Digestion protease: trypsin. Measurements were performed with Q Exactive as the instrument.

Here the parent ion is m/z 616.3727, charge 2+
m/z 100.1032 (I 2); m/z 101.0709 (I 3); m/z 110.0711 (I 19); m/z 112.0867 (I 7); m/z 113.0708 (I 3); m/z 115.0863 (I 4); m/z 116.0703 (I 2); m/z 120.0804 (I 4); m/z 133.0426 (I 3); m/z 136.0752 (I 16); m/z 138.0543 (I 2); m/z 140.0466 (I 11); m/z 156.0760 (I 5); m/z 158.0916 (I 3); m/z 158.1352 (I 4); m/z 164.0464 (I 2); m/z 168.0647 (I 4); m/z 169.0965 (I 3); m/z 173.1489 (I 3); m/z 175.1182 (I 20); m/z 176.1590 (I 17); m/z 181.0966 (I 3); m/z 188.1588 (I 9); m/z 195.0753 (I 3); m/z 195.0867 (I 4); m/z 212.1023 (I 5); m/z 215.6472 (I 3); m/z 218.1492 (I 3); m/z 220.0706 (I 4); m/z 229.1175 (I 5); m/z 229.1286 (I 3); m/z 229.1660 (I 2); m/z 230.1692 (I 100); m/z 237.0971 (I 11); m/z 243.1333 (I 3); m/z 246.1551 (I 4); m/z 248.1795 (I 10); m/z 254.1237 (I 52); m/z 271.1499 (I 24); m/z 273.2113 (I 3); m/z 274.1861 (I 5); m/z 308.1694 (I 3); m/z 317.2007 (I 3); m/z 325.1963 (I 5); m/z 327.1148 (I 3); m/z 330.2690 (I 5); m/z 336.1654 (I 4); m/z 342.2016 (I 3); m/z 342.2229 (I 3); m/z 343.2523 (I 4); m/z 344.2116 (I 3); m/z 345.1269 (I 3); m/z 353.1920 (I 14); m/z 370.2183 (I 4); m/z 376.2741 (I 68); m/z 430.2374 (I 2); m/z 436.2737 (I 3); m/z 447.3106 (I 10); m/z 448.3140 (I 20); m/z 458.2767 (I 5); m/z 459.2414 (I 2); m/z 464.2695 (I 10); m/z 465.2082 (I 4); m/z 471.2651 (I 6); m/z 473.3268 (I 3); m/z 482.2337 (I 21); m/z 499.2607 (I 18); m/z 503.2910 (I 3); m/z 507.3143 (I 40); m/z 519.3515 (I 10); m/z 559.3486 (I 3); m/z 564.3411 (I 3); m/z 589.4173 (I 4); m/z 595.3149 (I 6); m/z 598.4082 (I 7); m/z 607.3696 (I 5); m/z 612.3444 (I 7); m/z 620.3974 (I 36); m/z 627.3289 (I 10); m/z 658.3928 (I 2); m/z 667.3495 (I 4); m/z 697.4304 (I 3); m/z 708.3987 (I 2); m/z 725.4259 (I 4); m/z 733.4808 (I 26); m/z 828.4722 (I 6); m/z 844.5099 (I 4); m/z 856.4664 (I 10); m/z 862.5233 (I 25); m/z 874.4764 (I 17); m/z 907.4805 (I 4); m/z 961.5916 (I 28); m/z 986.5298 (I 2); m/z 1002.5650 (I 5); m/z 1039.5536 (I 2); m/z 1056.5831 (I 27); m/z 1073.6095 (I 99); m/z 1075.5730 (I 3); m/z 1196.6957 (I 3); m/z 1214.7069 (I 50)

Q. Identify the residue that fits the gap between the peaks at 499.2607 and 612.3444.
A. Measured gap 113.0837 versus residue mass 113.0841: a match to leucine or isoleucine (L/I).

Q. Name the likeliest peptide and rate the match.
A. NRVEIIMK[TMT6plex]
Probability correct: 99%

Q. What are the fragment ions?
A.
ion	m/z
y(1)	376.2741
y(2)	507.3143
y(3)	620.3974
y(4)	733.4808
y(5)	862.5233
y(6)	961.5916
y(7)++	559.3486
b(2)	271.1499
b(3)	370.2183
b(4)	499.2607
b(5)	612.3444
b(6)	725.4259
b(7)	856.4664
y(5)-H2O	844.5099
b(2)-NH3	254.1237
b(3)-NH3	353.1920
b(4)-NH3	482.2337
b(5)-NH3	595.3149
b(6)-NH3	708.3987
a(3)	342.2229
a(4)	471.2651
a(6)	697.4304
a(7)	828.4722
p-H2O++	607.3696
internal VEI	342.2016
imm. R-NH3	112.0867
whole tag	230.1692

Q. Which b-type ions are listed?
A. b2, b3, b4, b5, b6 and b7.

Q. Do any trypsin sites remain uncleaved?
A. 1, namely after R2.

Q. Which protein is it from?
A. EF-hand domain-containing protein (NEMVEDRAFT_v1g131227, A7STK5), residues 112 to 119.